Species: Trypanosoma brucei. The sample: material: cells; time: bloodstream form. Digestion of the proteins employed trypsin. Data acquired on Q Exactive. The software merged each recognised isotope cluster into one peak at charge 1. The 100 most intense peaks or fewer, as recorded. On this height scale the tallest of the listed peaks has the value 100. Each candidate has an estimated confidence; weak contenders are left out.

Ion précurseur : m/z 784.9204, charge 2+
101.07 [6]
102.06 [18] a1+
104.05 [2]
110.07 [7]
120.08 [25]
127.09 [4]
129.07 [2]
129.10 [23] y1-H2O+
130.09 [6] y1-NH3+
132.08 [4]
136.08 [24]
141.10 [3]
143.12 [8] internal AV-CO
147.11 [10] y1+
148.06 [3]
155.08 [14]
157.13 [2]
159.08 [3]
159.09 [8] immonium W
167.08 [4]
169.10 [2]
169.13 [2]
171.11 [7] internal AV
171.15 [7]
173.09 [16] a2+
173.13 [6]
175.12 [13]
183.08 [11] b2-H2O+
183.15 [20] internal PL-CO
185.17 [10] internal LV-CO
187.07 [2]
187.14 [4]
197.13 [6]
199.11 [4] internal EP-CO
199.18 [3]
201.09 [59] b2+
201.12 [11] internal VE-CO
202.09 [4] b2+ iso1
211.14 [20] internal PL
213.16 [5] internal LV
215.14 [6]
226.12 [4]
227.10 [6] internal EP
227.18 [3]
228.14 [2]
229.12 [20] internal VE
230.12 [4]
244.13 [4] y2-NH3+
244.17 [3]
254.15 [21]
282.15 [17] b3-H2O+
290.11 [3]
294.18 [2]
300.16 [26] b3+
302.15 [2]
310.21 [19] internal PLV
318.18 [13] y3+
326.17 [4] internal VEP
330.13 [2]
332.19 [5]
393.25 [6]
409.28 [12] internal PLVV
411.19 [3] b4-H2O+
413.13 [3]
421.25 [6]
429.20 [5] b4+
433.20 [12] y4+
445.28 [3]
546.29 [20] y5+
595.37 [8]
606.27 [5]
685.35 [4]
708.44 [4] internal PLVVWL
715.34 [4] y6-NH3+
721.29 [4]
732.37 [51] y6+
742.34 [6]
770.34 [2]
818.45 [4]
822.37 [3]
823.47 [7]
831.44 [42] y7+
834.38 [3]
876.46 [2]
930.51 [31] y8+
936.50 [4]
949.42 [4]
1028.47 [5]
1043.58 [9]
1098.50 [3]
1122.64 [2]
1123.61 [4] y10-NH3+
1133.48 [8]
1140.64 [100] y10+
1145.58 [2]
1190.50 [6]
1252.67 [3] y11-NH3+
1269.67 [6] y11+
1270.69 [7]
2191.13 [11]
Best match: EAVEPLVVWLDGNK
Confidence: very strong
Intensity explained: 66%
Bonds covered: 10 of 13
Source protein: Eukaryotic translation initiation factor 5, putative (Tb10.70.4880, Q38BW8)
Observed mass: 1567.826 Da